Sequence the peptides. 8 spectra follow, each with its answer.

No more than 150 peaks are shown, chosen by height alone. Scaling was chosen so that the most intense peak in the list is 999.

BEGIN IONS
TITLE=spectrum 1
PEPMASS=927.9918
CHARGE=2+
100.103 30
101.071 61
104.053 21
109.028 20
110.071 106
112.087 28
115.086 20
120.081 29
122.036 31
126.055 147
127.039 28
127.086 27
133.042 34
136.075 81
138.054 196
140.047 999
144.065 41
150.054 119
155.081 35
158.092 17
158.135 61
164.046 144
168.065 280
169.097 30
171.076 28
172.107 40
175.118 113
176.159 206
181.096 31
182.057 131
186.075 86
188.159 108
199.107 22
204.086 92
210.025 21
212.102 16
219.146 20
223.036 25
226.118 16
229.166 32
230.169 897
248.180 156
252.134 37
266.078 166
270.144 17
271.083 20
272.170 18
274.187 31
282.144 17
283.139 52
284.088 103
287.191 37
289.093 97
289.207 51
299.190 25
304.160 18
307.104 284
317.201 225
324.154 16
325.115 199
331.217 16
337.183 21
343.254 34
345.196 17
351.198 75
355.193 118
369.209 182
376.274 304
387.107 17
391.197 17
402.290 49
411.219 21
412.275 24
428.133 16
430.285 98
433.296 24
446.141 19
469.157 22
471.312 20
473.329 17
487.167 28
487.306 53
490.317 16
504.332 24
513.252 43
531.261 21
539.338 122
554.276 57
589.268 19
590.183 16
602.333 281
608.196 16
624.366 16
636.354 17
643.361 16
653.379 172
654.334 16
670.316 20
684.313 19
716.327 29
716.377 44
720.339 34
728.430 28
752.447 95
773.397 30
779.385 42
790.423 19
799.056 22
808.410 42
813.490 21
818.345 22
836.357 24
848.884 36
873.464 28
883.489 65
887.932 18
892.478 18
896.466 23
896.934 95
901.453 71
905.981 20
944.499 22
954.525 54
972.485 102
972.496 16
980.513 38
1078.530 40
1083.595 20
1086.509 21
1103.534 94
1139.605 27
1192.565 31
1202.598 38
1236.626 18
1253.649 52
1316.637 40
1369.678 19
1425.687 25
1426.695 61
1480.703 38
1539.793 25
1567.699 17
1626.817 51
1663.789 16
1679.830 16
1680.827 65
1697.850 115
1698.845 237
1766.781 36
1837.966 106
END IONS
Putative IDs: {"[TMT6plex]-SLGDNGQAMVNYK[TMT6plex]": "99%"}
Molecular formula: C74[13C]8H133N19[15N]2O25S; Order not shown by the fragments: none
Labelled peaks:
  101.071 imm Q
  104.053 imm M
  136.075 imm Y
  230.169 tag ion
  289.207 a1
  317.201 b1
  376.274 y1
  402.290 a2
  412.275 b2-H2O
  430.285 b2
  487.306 b3
  539.338 y2
  602.333 b4
  636.354 y3-NH3
  653.379 y3
  716.377 b5
  752.447 y4
  773.397 b6
  873.464 a7
  883.489 y5
  901.453 b7
  944.499 a8
  954.525 y6
  972.485 b8
  1086.509 b9-NH3
  1103.534 b9
  1139.605 y8
  1202.598 b10
  1236.626 y9-NH3
  1253.649 y9
  1316.637 b11
  1425.687 y11

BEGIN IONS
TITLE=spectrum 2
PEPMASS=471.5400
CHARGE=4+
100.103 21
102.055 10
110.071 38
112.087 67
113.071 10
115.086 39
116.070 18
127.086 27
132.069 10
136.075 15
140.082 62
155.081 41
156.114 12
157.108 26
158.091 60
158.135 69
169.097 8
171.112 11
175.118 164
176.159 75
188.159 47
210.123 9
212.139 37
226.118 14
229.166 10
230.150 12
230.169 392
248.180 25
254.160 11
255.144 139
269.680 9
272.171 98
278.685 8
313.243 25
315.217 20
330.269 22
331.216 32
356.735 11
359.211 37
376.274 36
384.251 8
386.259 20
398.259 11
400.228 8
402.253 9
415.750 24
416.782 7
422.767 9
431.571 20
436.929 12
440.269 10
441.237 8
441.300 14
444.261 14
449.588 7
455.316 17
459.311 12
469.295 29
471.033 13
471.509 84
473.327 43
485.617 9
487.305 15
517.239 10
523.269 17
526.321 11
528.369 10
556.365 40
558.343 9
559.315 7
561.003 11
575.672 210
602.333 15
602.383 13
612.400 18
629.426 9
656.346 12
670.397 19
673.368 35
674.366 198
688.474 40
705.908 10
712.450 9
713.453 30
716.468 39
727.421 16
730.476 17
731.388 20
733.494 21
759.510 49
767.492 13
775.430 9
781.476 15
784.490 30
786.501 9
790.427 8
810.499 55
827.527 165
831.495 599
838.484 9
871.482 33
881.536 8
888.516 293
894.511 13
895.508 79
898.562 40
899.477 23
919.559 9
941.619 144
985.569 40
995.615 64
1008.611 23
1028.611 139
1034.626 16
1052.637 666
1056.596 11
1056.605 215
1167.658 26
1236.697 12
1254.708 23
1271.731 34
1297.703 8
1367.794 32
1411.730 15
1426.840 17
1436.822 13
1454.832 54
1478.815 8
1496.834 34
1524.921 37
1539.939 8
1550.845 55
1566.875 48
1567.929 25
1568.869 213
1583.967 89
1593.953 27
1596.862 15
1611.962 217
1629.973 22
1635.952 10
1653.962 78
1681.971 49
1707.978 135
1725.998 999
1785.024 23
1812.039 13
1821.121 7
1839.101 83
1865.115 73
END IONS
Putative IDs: {"[TMT6plex]-EK[TMT6plex]DGPAPTK[TMT6plex]PR": "99%"}
Molecular formula: C75[13C]12H146N19[15N]3O23; Order not shown by the fragments: none
Labelled peaks:
  102.055 imm E
  112.087 imm R-NH3
  127.086 int GP-CO
  155.081 int GP
  157.108 y1-H2O
  158.091 y1-NH3
  169.097 int PA
  175.118 y1
  226.118 int GPA
  230.169 tag ion
  254.160 y2-H2O
  255.144 y2-NH3
  272.171 y2
  315.217 y3++
  331.216 a1
  356.735 y4-H2O++
  359.211 b1
  441.300 int TK[TMT6plex]-H2O
  455.316 int K[TMT6plex]P
  459.311 int TK[TMT6plex]
  556.365 int PTK[TMT6plex]
  612.400 y3-NH3
  629.426 y3
  688.474 a2
  713.453 y4-NH3
  716.468 b2
  730.476 y4
  810.499 y5-NH3
  827.527 y5
  831.495 b3
  871.482 b4-NH3
  881.536 y6-NH3
  888.516 b4
  898.562 y6
  985.569 b5
  995.615 y7
  1028.611 a6
  1034.626 y8-H2O
  1052.637 y8
  1056.605 b6
  1167.658 y9
  1236.697 b8-H2O
  1254.708 b8
  1524.921 y10
  1583.967 a9
  1593.953 b9-H2O
  1611.962 b9

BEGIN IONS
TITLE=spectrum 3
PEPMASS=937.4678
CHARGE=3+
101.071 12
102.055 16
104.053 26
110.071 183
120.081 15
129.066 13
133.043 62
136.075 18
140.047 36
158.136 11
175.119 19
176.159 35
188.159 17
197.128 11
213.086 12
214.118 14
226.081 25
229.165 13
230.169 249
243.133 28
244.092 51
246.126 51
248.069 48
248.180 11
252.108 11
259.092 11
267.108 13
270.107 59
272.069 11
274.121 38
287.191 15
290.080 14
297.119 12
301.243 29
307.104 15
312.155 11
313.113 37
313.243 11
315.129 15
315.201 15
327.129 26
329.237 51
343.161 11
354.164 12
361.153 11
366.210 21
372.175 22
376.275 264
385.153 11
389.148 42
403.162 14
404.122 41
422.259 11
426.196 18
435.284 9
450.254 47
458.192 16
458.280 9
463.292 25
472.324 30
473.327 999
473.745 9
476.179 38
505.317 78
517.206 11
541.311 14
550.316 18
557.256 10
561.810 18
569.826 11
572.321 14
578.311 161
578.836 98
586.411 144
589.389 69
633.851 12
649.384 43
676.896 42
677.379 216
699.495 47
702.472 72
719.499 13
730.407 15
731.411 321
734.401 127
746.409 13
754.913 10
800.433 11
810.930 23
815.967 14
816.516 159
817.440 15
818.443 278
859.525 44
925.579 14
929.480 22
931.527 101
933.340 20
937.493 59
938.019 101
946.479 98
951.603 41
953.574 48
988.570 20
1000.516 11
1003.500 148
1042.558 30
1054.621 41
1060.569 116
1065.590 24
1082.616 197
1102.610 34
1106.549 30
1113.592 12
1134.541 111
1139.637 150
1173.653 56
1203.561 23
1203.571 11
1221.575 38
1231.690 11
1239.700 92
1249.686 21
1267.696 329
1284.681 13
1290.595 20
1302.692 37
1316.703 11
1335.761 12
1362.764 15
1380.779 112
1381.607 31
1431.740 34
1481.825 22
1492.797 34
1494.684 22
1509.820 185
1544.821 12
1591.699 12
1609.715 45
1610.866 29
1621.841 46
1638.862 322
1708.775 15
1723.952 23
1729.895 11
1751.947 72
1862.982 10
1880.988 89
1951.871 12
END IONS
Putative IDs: {"[TMT6plex]-GYQVGPDGMSC[Carbamidomethyl]IDVNEC[Carbamidomethyl]LLPK[TMT6plex]": "99%"}
Molecular formula: C115[13C]8H198N28[15N]2O38S3; Order not shown by the fragments: P6-D7
Labelled peaks:
  101.071 imm Q
  102.055 imm E
  104.053 imm M
  133.043 imm C(cam)
  136.075 imm Y
  230.169 tag ion
  270.107 int GPD
  287.191 b1
  327.129 int GPDG
  343.161 int VNE
  361.153 int SC[Carbamidomethyl]I
  376.275 y1
  385.153 int EC[Carbamidomethyl]L-H2O
  389.148 int C[Carbamidomethyl]ID
  403.162 int EC[Carbamidomethyl]L
  404.122 int NEC[Carbamidomethyl]
  422.259 a2
  450.254 b2
  473.327 y2
  476.179 int SC[Carbamidomethyl]ID
  517.206 int NEC[Carbamidomethyl]L
  550.316 a3
  578.311 b3
  586.411 y3
  649.384 a4
  677.379 b4
  699.495 y4
  734.401 b5
  859.525 y5
  946.479 b7
  988.570 y6
  1003.500 b8
  1102.610 y7
  1106.549 a9
  1134.541 b9
  1203.561 b10-H2O
  1221.575 b10
  1316.703 y9
  1381.607 b11
  1494.684 b12
  1591.699 b13-H2O
  1609.715 b13
  1708.775 b14
  1951.871 b16

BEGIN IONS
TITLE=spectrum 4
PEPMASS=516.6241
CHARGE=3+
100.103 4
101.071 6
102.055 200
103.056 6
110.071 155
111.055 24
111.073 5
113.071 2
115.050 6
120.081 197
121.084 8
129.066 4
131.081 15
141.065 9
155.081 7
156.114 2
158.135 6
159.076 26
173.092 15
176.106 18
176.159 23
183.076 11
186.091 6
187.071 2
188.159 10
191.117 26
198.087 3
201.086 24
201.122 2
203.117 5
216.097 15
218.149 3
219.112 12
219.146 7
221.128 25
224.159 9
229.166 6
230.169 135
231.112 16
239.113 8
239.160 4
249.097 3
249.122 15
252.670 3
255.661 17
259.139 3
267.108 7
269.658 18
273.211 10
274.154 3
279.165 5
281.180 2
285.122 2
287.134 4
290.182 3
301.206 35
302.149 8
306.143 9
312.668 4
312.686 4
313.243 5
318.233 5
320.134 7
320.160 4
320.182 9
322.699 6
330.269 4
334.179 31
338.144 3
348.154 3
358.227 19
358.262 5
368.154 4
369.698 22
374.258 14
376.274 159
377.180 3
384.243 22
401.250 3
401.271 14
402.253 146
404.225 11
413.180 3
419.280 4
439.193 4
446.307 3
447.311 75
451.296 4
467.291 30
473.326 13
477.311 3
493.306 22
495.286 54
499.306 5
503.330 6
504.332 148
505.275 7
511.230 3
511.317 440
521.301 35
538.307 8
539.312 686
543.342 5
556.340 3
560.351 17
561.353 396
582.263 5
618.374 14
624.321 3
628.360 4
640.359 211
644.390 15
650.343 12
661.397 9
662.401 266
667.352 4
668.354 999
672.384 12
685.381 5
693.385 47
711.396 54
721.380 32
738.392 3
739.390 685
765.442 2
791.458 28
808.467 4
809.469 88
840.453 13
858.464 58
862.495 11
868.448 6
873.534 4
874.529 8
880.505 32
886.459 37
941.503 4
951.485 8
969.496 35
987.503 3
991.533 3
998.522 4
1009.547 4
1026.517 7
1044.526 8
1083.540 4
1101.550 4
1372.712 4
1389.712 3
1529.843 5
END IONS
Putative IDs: {"[TMT6plex]-ATHEAFTGGAK[TMT6plex]": "99%"}
Molecular formula: C63[13C]8H112N16[15N]2O20; Order not shown by the fragments: none
Labelled peaks:
  101.071 int GA-CO
  102.055 imm E
  110.071 imm H
  111.073 imm H iso1
  115.050 int GG
  120.081 imm F
  121.084 imm F iso1
  129.066 int GA
  131.081 int TG-CO
  141.065 int TG-H2O
  159.076 int TG
  173.092 int EA-CO
  183.076 int EA-H2O
  191.117 int AF-CO
  198.087 int TGG-H2O
  201.086 int EA
  216.097 int TGG
  219.112 int AF
  221.128 int FT-CO
  224.159 y2++
  230.169 tag ion
  231.112 int FT-H2O
  239.113 int TH
  249.097 int HE-H2O
  249.122 int FT
  252.670 y3++
  267.108 int HE
  273.211 a1
  281.180 y4++
  287.134 int TGGA
  301.206 b1
  302.149 int AFT-H2O
  306.143 int FTG
  320.134 int HEA-H2O
  320.160 int AFT
  322.699 y5-H2O++
  338.144 int HEA
  348.154 int EAF
  358.262 y1-H2O
  368.154 int THE
  374.258 a2
  376.274 y1
  377.180 int AFTG
  384.243 b2-H2O
  402.253 b2
  439.193 int THEA
  447.311 y2
  504.332 y3
  505.275 y8++
  511.317 a3
  521.301 b3-H2O
  539.312 b3
  543.342 y4-H2O
  561.353 y4
  640.359 a4
  644.390 y5-H2O
  650.343 b4-H2O
  662.401 y5
  668.354 b4
  711.396 a5
  721.380 b5-H2O
  739.390 b5
  791.458 y6-H2O
  809.469 y6
  858.464 a6
  862.495 y7-H2O
  868.448 b6-H2O
  880.505 y7
  886.459 b6
  969.496 b7-H2O
  987.503 b7
  991.533 y8-H2O
  1009.547 y8
  1026.517 b8-H2O
  1044.526 b8
  1083.540 b9-H2O
  1101.550 b9

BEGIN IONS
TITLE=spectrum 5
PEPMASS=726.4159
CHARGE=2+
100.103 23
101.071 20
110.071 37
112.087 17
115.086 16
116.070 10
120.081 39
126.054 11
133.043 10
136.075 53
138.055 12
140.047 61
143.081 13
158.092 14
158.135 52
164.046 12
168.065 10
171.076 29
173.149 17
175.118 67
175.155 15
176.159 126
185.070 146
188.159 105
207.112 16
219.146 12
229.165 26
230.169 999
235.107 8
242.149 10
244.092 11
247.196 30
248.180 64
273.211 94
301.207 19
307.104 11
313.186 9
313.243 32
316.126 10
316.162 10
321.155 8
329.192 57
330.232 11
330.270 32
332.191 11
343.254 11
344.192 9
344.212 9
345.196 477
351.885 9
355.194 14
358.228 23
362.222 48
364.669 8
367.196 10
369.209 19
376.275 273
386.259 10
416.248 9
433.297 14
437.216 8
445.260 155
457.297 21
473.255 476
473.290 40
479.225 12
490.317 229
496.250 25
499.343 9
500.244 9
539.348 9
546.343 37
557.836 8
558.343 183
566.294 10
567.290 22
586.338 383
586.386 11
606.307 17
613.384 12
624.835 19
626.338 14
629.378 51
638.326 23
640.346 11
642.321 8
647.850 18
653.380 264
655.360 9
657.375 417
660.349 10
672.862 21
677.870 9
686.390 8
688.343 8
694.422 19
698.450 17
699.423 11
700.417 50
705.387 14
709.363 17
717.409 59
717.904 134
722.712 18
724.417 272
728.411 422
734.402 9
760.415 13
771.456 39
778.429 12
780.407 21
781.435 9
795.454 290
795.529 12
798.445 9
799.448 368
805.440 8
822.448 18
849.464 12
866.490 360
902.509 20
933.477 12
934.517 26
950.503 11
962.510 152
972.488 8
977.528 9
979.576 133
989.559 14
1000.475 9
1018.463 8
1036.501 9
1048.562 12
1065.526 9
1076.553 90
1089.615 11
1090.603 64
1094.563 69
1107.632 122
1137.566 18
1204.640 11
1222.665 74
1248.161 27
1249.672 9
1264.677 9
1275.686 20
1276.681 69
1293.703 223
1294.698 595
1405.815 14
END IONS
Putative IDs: {"[TMT6plex]-DQLAAAYNK[TMT6plex]": "99%"}
Molecular formula: C59[13C]8H108N14[15N]2O19; Order not shown by the fragments: none
Labelled peaks:
  101.071 imm Q
  115.086 int AA-CO
  136.075 imm Y
  143.081 int AA
  207.112 int AY-CO
  230.169 tag ion
  235.107 int AY
  242.149 int QL
  313.186 int QLA
  345.196 b1
  376.275 y1
  445.260 a2
  473.255 b2
  473.290 y2-NH3
  490.317 y2
  558.343 a3
  586.338 b3
  629.378 a4
  640.346 b4-NH3
  653.380 y3
  657.375 b4
  700.417 a5
  717.409 precursor-H2O++
  717.904 precursor-NH3++
  724.417 y4
  728.411 b5
  771.456 a6
  778.429 y5-NH3
  781.435 b6-H2O
  795.454 y5
  799.448 b6
  849.464 y6-NH3
  866.490 y6
  934.517 a7
  962.510 b7
  979.576 y7
  1048.562 a8
  1076.553 b8
  1090.603 y8-NH3
  1107.632 y8

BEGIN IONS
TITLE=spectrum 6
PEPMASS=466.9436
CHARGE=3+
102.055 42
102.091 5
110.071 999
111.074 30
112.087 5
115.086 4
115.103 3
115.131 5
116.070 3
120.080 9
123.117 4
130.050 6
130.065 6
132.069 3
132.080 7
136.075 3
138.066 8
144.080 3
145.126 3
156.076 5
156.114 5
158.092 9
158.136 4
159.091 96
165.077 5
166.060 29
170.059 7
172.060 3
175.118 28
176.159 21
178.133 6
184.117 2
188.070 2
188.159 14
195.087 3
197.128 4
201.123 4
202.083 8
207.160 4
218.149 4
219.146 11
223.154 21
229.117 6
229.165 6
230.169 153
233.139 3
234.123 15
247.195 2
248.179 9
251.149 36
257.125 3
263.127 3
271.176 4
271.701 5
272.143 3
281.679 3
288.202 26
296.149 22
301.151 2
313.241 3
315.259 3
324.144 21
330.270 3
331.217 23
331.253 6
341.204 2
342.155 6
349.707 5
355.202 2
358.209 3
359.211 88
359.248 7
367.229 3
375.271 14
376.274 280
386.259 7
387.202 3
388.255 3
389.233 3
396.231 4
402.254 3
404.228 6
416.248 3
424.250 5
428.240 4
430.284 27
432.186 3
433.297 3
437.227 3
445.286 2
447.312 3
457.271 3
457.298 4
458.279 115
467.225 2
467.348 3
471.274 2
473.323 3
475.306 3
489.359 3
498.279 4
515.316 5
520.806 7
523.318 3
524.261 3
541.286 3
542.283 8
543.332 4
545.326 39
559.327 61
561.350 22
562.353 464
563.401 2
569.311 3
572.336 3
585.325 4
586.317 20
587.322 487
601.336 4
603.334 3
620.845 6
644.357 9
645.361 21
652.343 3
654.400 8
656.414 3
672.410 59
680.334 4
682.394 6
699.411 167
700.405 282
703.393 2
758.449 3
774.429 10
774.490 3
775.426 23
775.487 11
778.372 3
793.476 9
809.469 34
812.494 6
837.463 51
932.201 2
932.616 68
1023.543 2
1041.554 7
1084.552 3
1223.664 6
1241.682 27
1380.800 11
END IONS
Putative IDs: {"[TMT6plex]-EVELHWK[TMT6plex]": "99%"}
Molecular formula: C60[13C]8H105N13[15N]2O16; Order not shown by the fragments: none
Labelled peaks:
  102.055 imm E
  110.071 imm H
  111.074 imm H iso1
  159.091 imm W
  201.123 int VE-CO
  223.154 int LH-CO
  229.117 int VE
  230.169 tag ion
  251.149 int LH
  281.679 y2++
  296.149 int HW-CO
  324.144 int HW
  331.217 a1
  359.211 b1
  359.248 y1-NH3
  376.274 y1
  430.284 a2
  437.227 int LHW
  458.279 b2
  471.274 y5++
  520.806 y6++
  545.326 y2-NH3
  559.327 a3
  562.353 y2
  569.311 b3-H2O
  587.322 b3
  672.410 a4
  682.394 b4-H2O
  699.411 y3
  700.405 b4
  809.469 a5
  812.494 y4
  837.463 b5
  1023.543 b6

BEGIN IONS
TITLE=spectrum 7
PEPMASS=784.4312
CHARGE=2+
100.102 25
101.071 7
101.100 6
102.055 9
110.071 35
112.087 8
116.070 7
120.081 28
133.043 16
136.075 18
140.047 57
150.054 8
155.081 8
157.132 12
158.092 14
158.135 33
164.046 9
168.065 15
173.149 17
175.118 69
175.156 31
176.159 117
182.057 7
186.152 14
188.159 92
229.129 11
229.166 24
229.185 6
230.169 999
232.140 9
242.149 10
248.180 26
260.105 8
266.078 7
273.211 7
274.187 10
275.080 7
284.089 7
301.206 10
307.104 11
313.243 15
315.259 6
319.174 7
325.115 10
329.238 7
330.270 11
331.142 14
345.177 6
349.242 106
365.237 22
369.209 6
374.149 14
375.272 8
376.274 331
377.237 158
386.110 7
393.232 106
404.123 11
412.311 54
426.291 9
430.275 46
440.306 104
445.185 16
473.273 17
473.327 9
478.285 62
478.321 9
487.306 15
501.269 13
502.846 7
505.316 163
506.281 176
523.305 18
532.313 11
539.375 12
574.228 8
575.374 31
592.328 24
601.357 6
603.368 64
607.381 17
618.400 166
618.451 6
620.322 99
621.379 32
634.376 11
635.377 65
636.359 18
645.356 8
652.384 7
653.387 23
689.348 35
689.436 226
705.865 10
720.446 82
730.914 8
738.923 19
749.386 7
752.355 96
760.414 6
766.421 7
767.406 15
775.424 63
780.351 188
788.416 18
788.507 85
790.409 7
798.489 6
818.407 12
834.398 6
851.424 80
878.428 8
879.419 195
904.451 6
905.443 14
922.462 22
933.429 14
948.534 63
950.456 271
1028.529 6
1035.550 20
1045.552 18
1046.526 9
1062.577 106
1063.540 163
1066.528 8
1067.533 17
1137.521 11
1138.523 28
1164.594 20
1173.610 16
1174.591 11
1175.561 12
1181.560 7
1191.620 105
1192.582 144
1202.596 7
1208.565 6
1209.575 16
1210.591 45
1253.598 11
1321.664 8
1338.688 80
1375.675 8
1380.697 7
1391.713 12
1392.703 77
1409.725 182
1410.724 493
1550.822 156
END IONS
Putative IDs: {"[TMT6plex]-FENC[Carbamidomethyl]VALEK[TMT6plex]": "99%"}
Molecular formula: C64[13C]8H116N14[15N]2O20S; Order not shown by the fragments: none
Labelled peaks:
  102.055 imm E
  120.081 imm F
  133.043 imm C(cam)
  230.169 tag ion
  260.105 int C[Carbamidomethyl]V
  275.080 int NC[Carbamidomethyl]
  331.142 int C[Carbamidomethyl]VA
  349.242 a1
  374.149 int NC[Carbamidomethyl]V
  376.274 y1
  377.237 b1
  386.110 int ENC[Carbamidomethyl]-H2O
  404.123 int ENC[Carbamidomethyl]
  445.185 int NC[Carbamidomethyl]VA
  478.285 a2
  487.306 y2-H2O
  505.316 y2
  506.281 b2
  592.328 a3
  618.400 y3
  620.322 b3
  689.436 y4
  752.355 a4
  775.424 precursor-H2O++
  780.351 b4
  788.507 y5
  851.424 a5
  879.419 b5
  922.462 a6
  933.429 b6-NH3
  948.534 y6
  950.456 b6
  1035.550 a7
  1045.552 y7-NH3
  1062.577 y7
  1063.540 b7
  1164.594 a8
  1173.610 y8-H2O
  1175.561 b8-NH3
  1191.620 y8
  1192.582 b8

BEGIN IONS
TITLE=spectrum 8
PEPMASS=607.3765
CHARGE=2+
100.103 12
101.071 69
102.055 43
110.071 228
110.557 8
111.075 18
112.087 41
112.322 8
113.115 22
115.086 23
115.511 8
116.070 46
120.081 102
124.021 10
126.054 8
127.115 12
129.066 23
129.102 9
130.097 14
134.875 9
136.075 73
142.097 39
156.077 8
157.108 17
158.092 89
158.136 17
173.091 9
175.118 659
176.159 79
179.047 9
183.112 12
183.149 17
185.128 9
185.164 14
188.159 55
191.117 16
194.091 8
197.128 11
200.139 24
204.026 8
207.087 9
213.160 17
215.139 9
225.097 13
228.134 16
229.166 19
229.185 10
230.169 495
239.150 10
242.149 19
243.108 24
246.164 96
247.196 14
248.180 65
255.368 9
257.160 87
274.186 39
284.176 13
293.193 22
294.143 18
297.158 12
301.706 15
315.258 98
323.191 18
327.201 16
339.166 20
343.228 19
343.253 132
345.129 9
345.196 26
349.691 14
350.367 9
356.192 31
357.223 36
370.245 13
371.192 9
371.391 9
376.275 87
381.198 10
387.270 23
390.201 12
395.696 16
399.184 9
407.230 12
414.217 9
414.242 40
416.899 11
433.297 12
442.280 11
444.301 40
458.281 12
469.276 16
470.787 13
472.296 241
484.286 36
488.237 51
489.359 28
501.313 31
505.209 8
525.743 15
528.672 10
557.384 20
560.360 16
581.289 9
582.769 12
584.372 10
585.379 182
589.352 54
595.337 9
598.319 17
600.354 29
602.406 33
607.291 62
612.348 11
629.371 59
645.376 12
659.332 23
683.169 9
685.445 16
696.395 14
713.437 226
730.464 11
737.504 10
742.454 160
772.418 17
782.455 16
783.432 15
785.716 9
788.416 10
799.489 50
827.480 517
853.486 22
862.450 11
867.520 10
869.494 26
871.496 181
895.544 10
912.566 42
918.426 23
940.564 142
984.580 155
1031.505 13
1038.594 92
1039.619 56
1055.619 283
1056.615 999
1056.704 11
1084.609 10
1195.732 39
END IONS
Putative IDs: {"[TMT6plex]-LELQNIVR": "99%"}
Molecular formula: C51[13C]4H97N14[15N]O15; Order not shown by the fragments: none
Labelled peaks:
  101.071 imm Q
  102.055 imm E
  112.087 imm R-NH3
  157.108 y1-H2O
  158.092 y1-NH3
  175.118 y1
  185.164 int IV-CO
  200.139 int NI-CO
  213.160 int IV
  228.134 int NI
  230.169 tag ion
  242.149 int LQ
  243.108 int QN
  257.160 y2-NH3
  274.186 y2
  315.258 a1
  327.201 int NIV
  343.253 b1
  356.192 int LQN
  370.245 y3-NH3
  371.192 int ELQ
  387.270 y3
  444.301 a2
  469.276 int LQNI
  472.296 b2
  484.286 y4-NH3
  501.313 y4
  557.384 a3
  585.379 b3
  612.348 y5-NH3
  629.371 y5
  685.445 a4
  713.437 b4
  742.454 y6
  799.489 a5
  827.480 b5
  853.486 y7-H2O
  871.496 y7
  912.566 a6
  940.564 b6

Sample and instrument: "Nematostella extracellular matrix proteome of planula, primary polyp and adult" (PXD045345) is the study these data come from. Species of origin: Nematostella vectensis. The digestion used trypsin. Source instrument: Q Exactive.